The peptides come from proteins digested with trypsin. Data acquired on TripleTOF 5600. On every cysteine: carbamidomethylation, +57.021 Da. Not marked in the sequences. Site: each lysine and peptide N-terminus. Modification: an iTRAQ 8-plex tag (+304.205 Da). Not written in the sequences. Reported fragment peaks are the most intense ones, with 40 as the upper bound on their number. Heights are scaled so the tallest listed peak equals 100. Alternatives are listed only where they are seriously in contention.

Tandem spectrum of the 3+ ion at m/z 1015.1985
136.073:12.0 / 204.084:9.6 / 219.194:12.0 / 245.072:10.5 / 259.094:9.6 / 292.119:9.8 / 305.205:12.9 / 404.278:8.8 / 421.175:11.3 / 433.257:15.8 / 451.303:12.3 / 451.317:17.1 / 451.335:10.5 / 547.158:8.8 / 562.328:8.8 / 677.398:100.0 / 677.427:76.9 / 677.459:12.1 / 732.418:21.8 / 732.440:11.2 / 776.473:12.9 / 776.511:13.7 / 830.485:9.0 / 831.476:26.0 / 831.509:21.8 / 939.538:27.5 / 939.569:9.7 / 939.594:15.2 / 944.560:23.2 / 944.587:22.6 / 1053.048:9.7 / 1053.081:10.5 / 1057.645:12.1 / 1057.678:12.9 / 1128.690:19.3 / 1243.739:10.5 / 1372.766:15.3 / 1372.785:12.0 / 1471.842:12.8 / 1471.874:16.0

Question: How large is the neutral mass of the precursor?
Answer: A neutral mass of 3042.574 Da follows from (m/z − 1.00728) × 3.

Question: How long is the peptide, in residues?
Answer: The peptide has 21 residues.

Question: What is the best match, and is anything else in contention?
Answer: QEGLVLLADEVYQENVYVPEK (confidence 0.99)

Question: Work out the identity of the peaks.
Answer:
Y immonium 136.073
y(1) 451.317
y(3) 677.427
b(4) 732.418
y(4) 776.473
b(5) 831.476
y(5) 939.538
b(6) 944.560
b(7) 1057.645
b(8) 1128.690
b(9) 1243.739
b(10) 1372.766
b(11) 1471.842

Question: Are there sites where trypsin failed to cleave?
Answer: Zero.

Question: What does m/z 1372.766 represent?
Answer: Peak at m/z 1372.766, assigned b(10): the first 10 residues (QEGLVLLADE), charge 1+.